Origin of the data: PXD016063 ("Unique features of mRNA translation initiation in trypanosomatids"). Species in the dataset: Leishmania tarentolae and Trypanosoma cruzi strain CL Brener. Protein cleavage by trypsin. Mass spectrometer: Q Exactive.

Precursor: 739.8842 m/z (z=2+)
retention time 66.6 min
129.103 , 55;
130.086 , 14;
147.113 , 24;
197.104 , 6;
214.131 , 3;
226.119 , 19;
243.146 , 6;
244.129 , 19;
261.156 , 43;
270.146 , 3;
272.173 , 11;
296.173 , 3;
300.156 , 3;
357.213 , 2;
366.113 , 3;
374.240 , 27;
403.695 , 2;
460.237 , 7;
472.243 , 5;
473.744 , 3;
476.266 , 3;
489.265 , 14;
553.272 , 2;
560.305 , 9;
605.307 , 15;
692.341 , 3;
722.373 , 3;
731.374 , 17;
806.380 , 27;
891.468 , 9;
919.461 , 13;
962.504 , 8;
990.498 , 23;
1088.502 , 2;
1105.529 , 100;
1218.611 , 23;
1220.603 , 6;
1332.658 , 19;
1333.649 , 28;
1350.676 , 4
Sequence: GRVYESNLADLNK - 99%
Chemical formula: C63H103N19O22; Theoretical neutral mass: 1477.7525 Da; Error: +0.9 ppm; Share of listed intensity explained: 86%; Cleavages seen: 10 of 12
Fragment assignments: 129.103 y1-H2O; 130.086 y1-NH3; 147.113 y1; 197.104 b2-NH3; 214.131 b2; 243.146 y2-H2O; 244.129 y2-NH3; 261.156 y2; 296.173 b3-NH3; 300.156 int(LAD); 357.213 y3-NH3; 374.240 y3; 403.695 b7²⁺; 460.237 b8²⁺; 472.243 y4-NH3; 476.266 b4; 489.265 y4; 553.272 b10²⁺; 560.305 y5; 605.307 b5; 692.341 b6; 731.374 parent-NH3²⁺; 806.380 b7; 891.468 a8; 919.461 b8; 962.504 a9; 990.498 b9; 1088.502 b10-NH3; 1105.529 b10; 1218.611 b11; 1332.658 b12